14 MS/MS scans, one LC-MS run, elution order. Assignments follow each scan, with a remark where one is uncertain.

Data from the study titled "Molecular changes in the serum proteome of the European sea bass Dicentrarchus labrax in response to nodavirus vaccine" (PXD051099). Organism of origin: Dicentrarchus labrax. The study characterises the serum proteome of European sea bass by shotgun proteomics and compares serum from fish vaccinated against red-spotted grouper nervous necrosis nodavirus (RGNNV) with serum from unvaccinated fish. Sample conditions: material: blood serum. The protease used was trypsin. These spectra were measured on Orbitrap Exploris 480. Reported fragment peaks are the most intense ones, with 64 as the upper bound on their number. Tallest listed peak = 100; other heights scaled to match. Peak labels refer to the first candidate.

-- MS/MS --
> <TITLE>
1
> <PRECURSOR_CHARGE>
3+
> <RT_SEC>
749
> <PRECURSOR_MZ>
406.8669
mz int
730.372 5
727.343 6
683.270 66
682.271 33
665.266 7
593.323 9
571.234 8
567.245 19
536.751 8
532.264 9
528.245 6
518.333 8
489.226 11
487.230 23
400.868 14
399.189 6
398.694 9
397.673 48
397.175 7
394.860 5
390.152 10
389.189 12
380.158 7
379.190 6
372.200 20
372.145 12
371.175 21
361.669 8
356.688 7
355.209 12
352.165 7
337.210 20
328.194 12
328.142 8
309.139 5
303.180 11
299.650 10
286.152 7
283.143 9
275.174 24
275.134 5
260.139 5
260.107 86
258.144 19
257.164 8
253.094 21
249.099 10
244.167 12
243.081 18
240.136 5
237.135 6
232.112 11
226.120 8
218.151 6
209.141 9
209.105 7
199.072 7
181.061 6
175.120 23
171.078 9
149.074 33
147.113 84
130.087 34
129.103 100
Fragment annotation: 129.103 y1-H2O, 130.087 y1-NH3, 147.113 y1, 218.151 y2, 253.094 b2, 352.165 int(DHV), 355.209 y3, 356.688 y6-H2O^2+, 372.145 b3-H2O, 390.152 b3, 400.868 parent-H2O^3+, 489.226 b4, 532.264 y9-H2O^2+, 536.751 b9^2+, 593.323 y5, 730.372 y6
Candidates: {"HDHVHTHHAK": "99%"}
Precursor error: -1.1 ppm
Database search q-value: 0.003
Organism: Dicentrarchus labrax
Order not shown by the fragments: H1-D2, T6-H7

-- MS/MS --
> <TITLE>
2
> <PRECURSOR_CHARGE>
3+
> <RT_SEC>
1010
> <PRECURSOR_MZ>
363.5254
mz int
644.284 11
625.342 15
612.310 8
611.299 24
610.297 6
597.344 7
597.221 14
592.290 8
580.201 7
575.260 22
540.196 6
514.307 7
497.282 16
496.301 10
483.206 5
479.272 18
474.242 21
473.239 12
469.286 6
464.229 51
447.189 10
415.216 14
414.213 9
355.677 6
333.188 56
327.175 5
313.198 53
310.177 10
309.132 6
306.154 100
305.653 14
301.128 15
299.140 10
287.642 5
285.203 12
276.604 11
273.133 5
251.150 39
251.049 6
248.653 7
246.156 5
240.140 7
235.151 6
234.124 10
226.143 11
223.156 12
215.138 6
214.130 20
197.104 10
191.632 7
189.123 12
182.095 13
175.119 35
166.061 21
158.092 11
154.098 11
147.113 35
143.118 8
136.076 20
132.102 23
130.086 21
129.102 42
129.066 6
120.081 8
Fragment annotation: 158.092 y1-NH3, 175.119 y1, 197.104 b2-NH3, 214.130 b2, 240.140 b5-H2O^2+, 246.156 y2, 285.203 a3, 287.642 y5-H2O^2+, 313.198 b3, 333.188 y3, 464.229 y4, 469.286 a5, 479.272 b5-H2O, 497.282 b5, 575.260 y5-NH3, 592.290 y5, 597.344 a6, 625.342 b6
Candidates: {"GRVPSQMSAR": "99%"}
Precursor error: -1.2 ppm
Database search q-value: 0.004
Organism: Dicentrarchus labrax
Order not shown by the fragments: G1-R2, P4-S5

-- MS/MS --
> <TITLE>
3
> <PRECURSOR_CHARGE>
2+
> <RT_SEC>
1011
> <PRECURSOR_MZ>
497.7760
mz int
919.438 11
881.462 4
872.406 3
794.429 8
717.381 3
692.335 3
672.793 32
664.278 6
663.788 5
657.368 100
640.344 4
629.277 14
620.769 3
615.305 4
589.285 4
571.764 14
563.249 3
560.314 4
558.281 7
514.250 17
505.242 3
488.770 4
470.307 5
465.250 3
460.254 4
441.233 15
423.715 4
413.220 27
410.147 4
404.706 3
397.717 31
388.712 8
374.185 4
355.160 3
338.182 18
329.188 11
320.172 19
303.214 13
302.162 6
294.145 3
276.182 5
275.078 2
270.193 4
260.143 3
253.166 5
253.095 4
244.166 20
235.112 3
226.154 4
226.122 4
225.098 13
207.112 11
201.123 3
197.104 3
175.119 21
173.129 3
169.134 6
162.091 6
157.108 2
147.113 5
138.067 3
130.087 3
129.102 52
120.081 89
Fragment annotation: 157.108 y1-H2O, 173.129 a2, 175.119 y1, 201.123 b2, 303.214 y2, 320.172 b3-H2O, 329.188 y5^2+, 338.182 b3, 355.160 int(PQE), 388.712 y6-H2O^2+, 397.717 y6^2+, 441.233 y7^2+, 488.770 parent-H2O^2+, 560.314 y4, 640.344 y5-NH3, 657.368 y5, 692.335 b6, 794.429 y6, 881.462 y7
Candidates: {"ISHPQEKR": "99%"}
Precursor error: +1.9 ppm
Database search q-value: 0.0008
Order not shown by the fragments: Q5-E6

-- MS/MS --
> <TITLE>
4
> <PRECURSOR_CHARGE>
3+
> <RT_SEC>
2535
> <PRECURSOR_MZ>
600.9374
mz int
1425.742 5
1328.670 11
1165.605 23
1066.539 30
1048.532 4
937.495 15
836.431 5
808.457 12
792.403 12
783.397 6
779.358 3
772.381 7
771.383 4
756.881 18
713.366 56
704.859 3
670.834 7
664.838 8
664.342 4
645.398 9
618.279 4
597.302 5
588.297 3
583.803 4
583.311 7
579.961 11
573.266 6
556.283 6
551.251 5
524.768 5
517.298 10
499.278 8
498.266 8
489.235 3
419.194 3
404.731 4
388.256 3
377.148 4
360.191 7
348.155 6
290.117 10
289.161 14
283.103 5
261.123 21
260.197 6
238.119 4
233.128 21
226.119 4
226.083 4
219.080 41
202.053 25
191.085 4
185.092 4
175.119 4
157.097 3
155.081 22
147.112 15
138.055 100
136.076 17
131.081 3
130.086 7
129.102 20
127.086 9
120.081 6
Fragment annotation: 120.081 immonium F, 175.119 y1, 226.083 b2-H2O, 283.103 b3-H2O, 289.161 y2, 551.251 y4, 588.297 y10-H2O^2+, 597.302 y10^2+, 664.342 y5, 670.834 y11^2+, 779.358 y13^2+
Candidates: {"ENGC(+57.02)FEQSGKLFN(+0.98)NR": "85%"}
Precursor error: +0.4 ppm
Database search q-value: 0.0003
Order not shown by the fragments: E1-N2, G3-C4, E6-K10, F12-N13

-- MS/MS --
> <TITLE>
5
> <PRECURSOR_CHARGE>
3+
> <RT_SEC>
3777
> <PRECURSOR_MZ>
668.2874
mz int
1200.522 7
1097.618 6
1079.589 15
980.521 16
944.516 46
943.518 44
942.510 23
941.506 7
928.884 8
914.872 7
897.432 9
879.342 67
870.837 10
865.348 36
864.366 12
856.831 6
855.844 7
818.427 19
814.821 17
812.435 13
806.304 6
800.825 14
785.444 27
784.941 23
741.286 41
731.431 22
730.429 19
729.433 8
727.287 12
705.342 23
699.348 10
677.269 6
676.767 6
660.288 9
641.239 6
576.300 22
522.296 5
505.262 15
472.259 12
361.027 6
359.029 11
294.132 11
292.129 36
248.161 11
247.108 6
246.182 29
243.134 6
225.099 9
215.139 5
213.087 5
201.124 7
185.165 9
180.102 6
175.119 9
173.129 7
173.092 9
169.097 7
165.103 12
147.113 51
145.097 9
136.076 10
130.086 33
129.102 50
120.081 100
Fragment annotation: 120.081 immonium F, 129.102 y1-H2O, 130.086 y1-NH3, 136.076 immonium Y, 147.113 y1, 246.182 y2, 505.262 y4-NH3, 522.296 y4, 855.844 y14-NH3^2+, 864.366 y14^2+
Candidates: {"FQSNPQQSYYAEFEVK with a calcium ion in place of two protons (+37.947 Da) (unlocalised)": "40%"}

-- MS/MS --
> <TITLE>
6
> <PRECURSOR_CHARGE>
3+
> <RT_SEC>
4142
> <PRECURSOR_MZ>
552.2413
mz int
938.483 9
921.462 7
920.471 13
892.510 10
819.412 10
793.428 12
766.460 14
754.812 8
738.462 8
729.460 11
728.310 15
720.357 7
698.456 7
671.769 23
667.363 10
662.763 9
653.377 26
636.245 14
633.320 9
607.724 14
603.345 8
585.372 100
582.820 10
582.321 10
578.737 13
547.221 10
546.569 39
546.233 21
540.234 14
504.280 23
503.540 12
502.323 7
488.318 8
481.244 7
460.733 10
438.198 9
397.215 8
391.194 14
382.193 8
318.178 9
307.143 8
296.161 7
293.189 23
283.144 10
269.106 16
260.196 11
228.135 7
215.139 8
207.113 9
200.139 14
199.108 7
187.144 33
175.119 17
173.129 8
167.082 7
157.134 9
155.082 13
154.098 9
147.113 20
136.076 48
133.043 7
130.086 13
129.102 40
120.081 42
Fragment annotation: 129.102 y1-H2O, 130.086 y1-NH3, 133.043 immonium C(cam), 136.076 immonium Y, 147.113 y1, 296.161 b3-NH3, 307.143 y2, 481.244 b5-H2O, 546.233 parent-H2O^3+, 546.569 parent-NH3^3+, 578.737 y9^2+, 636.245 y10^2+, 662.763 y11-H2O^2+, 671.769 y11^2+, 728.310 y12^2+
Candidates: {"QAIADYVAEYSVC(+57.02)K and a calcium ion in place of two protons (+37.947 Da), position not fixed by the fragments": "40%"}

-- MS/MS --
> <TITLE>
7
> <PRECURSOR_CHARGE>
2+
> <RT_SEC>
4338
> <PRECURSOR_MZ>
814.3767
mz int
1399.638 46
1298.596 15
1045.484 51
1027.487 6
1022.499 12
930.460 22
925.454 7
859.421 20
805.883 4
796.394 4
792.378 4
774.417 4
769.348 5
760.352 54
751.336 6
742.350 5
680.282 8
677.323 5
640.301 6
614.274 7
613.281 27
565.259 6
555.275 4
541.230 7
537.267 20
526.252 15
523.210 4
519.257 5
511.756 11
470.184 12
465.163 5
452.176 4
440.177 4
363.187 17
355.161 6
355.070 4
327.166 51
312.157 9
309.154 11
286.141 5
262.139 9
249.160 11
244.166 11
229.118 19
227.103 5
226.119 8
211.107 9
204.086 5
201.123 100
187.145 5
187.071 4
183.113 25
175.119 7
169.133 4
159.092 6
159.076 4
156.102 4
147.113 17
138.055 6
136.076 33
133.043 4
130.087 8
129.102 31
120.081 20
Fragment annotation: 120.081 immonium F, 129.102 y1-H2O, 130.087 y1-NH3, 136.076 immonium Y, 147.113 y1, 159.076 int(DA-CO), 187.071 int(DA), 201.123 a2, 211.107 b2-H2O, 229.118 b2, 262.139 y2, 286.141 int(VDA), 312.157 b3-H2O, 355.161 int(VTN(-17.03)G), 363.187 y3, 526.252 y4, 565.259 b6-H2O, 613.281 y5, 680.282 b7-H2O, 742.350 y6-H2O, 760.352 y6, 859.421 y7, 930.460 y8, 1045.484 y9, 1298.596 y12, 1399.638 y13
Candidates: {"EVTN(-17.03)GVDAVFSYTDK": "70%"}

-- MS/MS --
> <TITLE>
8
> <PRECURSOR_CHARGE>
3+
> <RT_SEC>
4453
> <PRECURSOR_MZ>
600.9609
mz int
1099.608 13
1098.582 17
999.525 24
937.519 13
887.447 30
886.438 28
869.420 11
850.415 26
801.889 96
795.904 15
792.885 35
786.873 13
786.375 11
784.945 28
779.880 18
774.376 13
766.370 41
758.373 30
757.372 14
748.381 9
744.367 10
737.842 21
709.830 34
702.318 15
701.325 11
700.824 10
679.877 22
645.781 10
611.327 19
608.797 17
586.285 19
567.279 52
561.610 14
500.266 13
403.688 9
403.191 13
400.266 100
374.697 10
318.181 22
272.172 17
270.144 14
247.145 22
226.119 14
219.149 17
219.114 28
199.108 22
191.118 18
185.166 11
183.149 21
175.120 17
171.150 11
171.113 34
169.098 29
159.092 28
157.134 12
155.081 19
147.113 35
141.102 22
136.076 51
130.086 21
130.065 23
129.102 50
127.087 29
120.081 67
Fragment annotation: 129.102 y1-H2O, 130.086 y1-NH3, 136.076 immonium Y, 147.113 y1, 171.113 a2, 199.108 b2, 270.144 b3, 567.279 b6-H2O, 608.797 y10^2+, 700.824 y12-H2O^2+, 701.325 y12-H2O^2+ M+1, 709.830 y12^2+, 757.372 y13-H2O^2+, 766.370 y13^2+, 792.885 y14-H2O^2+, 801.889 y14^2+, 850.415 y15^2+
Candidates: {"TPAISDLNLYEQTGLK with a calcium ion in place of two protons (+37.947 Da); the site is not settled": "40%"}

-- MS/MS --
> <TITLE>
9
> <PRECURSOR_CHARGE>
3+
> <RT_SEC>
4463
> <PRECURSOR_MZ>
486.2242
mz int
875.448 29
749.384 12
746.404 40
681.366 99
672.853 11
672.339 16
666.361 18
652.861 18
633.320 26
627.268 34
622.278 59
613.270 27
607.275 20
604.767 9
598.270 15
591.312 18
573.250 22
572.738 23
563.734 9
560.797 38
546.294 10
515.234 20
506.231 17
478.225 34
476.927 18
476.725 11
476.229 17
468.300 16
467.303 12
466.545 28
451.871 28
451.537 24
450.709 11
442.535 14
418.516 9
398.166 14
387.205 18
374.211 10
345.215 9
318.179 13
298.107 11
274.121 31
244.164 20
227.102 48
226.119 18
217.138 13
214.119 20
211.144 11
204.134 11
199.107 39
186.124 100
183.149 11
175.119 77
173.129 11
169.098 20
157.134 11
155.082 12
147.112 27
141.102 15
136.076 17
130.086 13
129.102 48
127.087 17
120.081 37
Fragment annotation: 175.119 y1, 186.124 a2, 214.119 b2, 478.225 y4, 506.231 y9-H2O^2+, 515.234 y9^2+, 563.734 y10-H2O^2+, 572.738 y10^2+, 591.312 y5, 613.270 y11-H2O^2+, 622.278 y11^2+, 749.384 y7
Candidates: {"NVVDEISALSSER, carrying a calcium ion in place of two protons (+37.947 Da) at an undetermined site": "90%"}
Organism: Dicentrarchus labrax

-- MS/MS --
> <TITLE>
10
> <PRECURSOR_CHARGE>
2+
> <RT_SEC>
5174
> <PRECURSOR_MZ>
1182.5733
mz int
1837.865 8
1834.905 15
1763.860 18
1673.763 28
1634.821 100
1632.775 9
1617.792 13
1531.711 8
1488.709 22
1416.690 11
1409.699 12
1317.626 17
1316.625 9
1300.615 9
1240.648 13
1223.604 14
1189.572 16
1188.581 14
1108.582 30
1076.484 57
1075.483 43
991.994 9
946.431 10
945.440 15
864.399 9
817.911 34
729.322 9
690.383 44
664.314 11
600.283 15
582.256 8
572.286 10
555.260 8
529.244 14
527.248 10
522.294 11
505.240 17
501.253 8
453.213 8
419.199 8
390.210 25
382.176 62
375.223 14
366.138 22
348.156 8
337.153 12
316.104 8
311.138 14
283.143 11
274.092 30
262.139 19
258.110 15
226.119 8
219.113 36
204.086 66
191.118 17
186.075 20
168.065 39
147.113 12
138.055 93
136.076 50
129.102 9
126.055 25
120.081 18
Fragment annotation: 120.081 immonium F, 129.102 y1-H2O, 136.076 immonium Y, 147.113 y1, 191.118 a2, 219.113 b2, 226.119 int(PQ), 262.139 y2, 283.143 int(FY-CO), 311.138 int(FY), 348.156 int(FAE), 375.223 y3, 382.176 b3, 501.253 a4, 522.294 y4, 527.248 int(PQSVD), 529.244 b4, 572.286 a5, 600.283 b5, 690.383 y6, 729.322 b6, 817.911 y14^2+, 1108.582 y9, 1223.604 y10, 1409.699 y12, 1617.792 y14-NH3, 1634.821 y14, 1673.763 b14, 1763.860 y15, 1834.905 y16
Candidates: {"AFYFAEPQSVDFRDPAFLDK selected as M+1": "99%"}
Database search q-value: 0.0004
Organism: Dicentrarchus labrax
Order not shown by the fragments: A1-F2, P7-Q8, S9-V10, F12-D14, P15-A16

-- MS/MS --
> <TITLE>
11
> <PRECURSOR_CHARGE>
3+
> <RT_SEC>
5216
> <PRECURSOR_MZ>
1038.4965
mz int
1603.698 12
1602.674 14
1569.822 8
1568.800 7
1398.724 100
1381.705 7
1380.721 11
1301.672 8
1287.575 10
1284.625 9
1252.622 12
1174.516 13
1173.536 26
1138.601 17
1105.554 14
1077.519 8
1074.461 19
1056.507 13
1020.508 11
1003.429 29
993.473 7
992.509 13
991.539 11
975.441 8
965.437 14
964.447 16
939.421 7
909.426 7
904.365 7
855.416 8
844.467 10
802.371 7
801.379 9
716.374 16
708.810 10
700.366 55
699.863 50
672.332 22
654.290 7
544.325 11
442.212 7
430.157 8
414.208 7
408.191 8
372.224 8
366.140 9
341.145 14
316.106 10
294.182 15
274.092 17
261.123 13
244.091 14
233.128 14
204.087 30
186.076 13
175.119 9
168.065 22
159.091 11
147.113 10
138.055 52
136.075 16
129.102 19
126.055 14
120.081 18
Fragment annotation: 120.081 immonium F, 129.102 y1-H2O, 136.075 immonium Y, 147.113 y1, 233.128 int(PY-CO), 244.091 int(NE), 261.123 int(PY), 294.182 y2, 408.191 int(PYF), 430.157 int(NEEG), 442.212 b4, 544.325 y4, 654.290 b6-CH4SO, 699.863 y11^2+, 700.366 y11^2+ M+1, 708.810 b13^2+, 716.374 y6, 844.467 y7, 904.365 b8, 939.421 b9-CH4SO, 991.539 y8, 1003.429 b9, 1020.508 y17^2+, 1074.461 b10, 1105.554 y19^2+, 1138.601 y9, 1173.536 b11, 1284.625 y10-NH3, 1287.575 b12, 1301.672 y10, 1380.721 y11-H2O, 1381.705 y11-NH3, 1398.724 y11, 1602.674 b15
Candidates: {"C(+39.99)KGLEM(+15.99)DAVAVNEEGIPYFFKGDHLFK": "70%"}

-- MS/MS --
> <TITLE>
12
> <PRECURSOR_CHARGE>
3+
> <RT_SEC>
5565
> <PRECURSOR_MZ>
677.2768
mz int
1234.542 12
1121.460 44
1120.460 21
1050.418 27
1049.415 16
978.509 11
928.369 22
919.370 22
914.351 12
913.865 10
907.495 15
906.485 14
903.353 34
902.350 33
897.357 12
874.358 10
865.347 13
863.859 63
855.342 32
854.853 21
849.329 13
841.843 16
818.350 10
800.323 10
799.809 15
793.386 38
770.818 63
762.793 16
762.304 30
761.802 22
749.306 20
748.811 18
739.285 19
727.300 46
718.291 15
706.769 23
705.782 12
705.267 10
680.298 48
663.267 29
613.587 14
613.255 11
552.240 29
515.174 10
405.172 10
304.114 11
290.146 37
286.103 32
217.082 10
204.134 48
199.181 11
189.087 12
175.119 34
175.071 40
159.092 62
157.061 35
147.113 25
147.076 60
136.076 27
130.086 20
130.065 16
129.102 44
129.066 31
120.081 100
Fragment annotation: 120.081 immonium F, 129.102 y1-H2O, 130.086 y1-NH3, 147.076 a2, 147.113 y1, 157.061 b2-H2O, 159.092 immonium W, 175.071 b2, 189.087 int(ST), 204.134 y2, 217.082 int(SE), 286.103 b3-H2O, 304.114 b3, 718.291 y12-H2O^2+, 727.300 y12^2+, 762.304 y13-NH3^2+, 770.818 y13^2+, 854.853 y14-H2O^2+, 855.342 y14-NH3^2+, 863.859 y14^2+, 919.370 y15-H2O^2+
Candidates: {"SSEWSPSTEFTC(+57.02)LFEGK plus a calcium ion in place of two protons (+37.947 Da), site not determined": "40%"}

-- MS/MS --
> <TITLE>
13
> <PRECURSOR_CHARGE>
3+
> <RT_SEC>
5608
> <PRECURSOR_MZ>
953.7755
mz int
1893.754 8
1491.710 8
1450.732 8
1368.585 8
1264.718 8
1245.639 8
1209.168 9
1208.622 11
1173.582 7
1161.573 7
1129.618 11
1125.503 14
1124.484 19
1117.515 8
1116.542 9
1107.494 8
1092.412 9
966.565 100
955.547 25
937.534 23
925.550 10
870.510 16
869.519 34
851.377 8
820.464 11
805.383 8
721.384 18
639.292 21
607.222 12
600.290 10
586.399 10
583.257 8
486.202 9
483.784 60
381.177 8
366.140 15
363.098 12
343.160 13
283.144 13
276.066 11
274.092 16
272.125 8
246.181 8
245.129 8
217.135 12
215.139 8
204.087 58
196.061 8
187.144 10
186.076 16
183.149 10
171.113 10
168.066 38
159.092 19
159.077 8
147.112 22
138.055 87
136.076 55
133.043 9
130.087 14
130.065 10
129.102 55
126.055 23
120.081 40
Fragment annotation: 120.081 immonium F, 129.102 y1-H2O, 130.087 y1-NH3, 133.043 immonium C(cam), 136.076 immonium Y, 147.112 y1, 159.092 immonium W, 246.181 y2, 343.160 int(DGGL), 363.098 int(SC(+57.02)D), 381.177 int(PPAD), 483.784 y10^2+, 486.202 int(PIC(+57.02)D), 583.257 int(PIC(+57.02)DP), 586.399 y6, 639.292 b5, 869.519 y9, 966.565 y10, 1124.484 b9, 1129.618 y11, 1368.585 b11, 1491.710 y14, 1893.754 b15
Candidates: {"WSN(+0.98)HLPIC(+57.02)DPFSC(+57.02)DYPPADGGLIVK": "85%"}
Precursor error: +0.1 ppm
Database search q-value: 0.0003
Organism: Dicentrarchus labrax
Order not shown by the fragments: W1-L5, P6-D9, P10-F11, S12-D14, P17-D19, G20-I23

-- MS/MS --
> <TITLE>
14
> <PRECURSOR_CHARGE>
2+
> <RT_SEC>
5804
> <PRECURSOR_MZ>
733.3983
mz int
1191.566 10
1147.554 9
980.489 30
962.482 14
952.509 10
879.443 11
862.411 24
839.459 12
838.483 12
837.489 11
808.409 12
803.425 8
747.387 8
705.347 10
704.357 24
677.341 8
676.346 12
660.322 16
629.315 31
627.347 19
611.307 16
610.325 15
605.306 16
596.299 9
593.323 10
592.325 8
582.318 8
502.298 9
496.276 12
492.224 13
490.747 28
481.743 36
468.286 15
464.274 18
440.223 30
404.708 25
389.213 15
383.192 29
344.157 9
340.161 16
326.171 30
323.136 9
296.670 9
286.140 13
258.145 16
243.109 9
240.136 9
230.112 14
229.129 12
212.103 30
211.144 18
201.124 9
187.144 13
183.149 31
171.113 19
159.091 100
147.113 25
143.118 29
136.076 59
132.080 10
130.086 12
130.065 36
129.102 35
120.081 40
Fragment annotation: 143.118 a2, 171.113 b2, 286.140 y3-H2O, 383.192 b4-NH3, 610.325 b6-NH3, 611.307 y6-H2O, 627.347 b6, 629.315 y6, 837.489 b8, 839.459 y8
Candidates: {"AVTQNLPLPLDGID": "55%"}